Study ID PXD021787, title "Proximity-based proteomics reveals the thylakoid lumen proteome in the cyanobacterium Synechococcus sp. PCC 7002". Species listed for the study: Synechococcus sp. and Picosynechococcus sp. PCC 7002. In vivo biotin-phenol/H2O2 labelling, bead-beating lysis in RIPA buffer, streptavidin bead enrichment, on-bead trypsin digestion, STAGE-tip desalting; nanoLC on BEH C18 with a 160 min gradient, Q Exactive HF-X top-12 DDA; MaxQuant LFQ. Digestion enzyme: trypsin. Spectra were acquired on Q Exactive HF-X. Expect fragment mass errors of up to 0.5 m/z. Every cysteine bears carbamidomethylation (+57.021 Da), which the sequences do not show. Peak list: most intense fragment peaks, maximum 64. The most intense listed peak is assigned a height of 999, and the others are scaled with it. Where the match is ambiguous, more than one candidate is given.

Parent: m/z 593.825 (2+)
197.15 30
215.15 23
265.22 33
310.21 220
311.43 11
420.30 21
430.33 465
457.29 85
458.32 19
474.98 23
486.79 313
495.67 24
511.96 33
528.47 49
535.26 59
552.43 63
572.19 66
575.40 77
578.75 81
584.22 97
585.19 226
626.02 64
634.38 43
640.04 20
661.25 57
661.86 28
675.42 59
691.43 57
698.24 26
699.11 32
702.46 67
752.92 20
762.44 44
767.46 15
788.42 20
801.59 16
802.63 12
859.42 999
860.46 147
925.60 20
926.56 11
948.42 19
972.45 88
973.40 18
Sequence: ITIPAGVDSGTR (99%)
Molecular formula: C50H87N15O18; Bonds covered: 6 of 11; Precursor neutral mass: 1185.635 Da
Fragment ions:
420.30	y_4
535.26	y_5
691.43	y_7
762.44	y_8
859.42	y_9
430.33	y_9^2
972.45	y_10
486.79	y_10^2
215.15	b_2
767.46	b_8
197.15	b_2-H2O
310.21	b_3-H2O
585.19	precursor-H2O^2
860.46	y_9+i
973.40	y_10+i